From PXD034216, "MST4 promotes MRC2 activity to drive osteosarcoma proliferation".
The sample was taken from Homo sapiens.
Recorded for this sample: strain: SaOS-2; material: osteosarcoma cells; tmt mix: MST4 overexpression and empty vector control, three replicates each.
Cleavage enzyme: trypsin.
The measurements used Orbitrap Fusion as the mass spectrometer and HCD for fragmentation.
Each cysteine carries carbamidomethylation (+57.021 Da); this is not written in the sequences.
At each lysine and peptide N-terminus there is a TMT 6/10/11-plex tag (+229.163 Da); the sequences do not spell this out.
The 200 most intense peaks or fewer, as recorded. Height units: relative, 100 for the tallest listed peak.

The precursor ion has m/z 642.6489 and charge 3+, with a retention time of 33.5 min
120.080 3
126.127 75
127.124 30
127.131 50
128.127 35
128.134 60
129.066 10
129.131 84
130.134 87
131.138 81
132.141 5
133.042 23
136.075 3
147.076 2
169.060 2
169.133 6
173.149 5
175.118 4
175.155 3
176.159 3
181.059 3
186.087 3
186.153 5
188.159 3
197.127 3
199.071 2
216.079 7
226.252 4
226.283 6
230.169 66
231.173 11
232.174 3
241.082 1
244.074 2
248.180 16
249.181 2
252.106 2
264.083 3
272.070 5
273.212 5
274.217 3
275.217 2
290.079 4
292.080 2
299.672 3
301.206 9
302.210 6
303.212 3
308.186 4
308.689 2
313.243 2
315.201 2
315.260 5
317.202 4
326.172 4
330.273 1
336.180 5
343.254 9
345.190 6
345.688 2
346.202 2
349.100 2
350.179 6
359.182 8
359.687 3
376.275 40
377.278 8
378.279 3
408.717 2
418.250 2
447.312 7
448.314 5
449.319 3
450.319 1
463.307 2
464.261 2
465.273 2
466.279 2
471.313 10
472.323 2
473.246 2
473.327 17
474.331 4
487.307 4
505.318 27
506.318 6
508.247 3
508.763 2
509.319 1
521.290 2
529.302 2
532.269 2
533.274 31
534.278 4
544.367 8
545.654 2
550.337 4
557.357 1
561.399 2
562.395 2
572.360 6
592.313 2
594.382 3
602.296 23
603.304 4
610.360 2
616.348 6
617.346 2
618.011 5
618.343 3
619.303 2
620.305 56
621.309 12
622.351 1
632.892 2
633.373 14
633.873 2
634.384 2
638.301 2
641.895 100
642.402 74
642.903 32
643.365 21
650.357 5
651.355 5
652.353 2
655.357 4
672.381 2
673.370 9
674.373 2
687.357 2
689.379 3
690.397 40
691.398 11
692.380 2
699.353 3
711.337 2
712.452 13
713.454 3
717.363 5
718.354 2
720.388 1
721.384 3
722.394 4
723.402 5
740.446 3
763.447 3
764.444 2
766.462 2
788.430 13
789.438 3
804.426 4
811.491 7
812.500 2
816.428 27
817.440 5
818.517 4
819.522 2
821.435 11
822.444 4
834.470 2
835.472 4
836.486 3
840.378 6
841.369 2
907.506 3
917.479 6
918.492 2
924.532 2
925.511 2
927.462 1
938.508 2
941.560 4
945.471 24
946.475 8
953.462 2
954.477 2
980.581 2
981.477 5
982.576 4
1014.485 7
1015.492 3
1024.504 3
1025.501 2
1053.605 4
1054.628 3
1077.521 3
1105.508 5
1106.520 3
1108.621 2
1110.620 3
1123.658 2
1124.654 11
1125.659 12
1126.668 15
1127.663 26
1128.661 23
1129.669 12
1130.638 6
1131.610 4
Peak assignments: 376.275: y1 | 505.318: y2 | 633.373: y3 | 690.397: y4 | 821.435: y5 | 981.477: y6 | 317.202: b1 | 418.250: b2 | 533.274: b3 | 620.305: b4 | 717.363: b5 | 816.428: b6 | 945.471: b7 | 1105.508: b8 | 487.307: y2-H2O | 616.348: y3-NH3 | 308.186: y3-H2O++ | 672.381: y4-H2O | 673.370: y4-NH3 | 804.426: y5-NH3 | 602.296: b4-H2O | 699.353: b5-H2O | 927.462: b7-H2O | 592.313: a4 | 788.430: a6 | 917.479: a7 | 326.172: int. PVE | 349.100: int. CMG | 133.042: Imm-C(cam) | 230.169: whole tag | 126.127: reporter ion | 127.124: reporter ion | 127.131: reporter ion | 128.127: reporter ion | 128.134: reporter ion | 129.131: reporter ion | 130.134: reporter ion | 131.138: reporter ion | 132.141: reporter ion M+1 | 231.173: whole tag M+1 | 232.174: whole tag M+2 | 308.689: y3-H2O++ M+1 | 377.278: y1 M+1 | 378.279: y1 M+2 | 506.318: y2 M+1 | 534.278: b3 M+1 | 603.304: b4-H2O M+1 | 617.346: y3-NH3 M+1 | 621.309: b4 M+1 | 674.373: y4-NH3 M+1 | 691.398: y4 M+1 | 789.438: a6 M+1 | 822.444: y5 M+1 | 946.475: b7 M+1 | 1106.520: b8 M+1
Best candidate: STDSPVECMGQEK - very strong, 99%
Theoretical neutral mass: 1924.9276 Da | Precursor mass error: -1.4 ppm | Bond coverage: 12 of 12 | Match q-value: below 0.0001 | From protein: Tissue factor (F3, P13726) | Residues: 234-246 | Observed mass: 1924.925 Da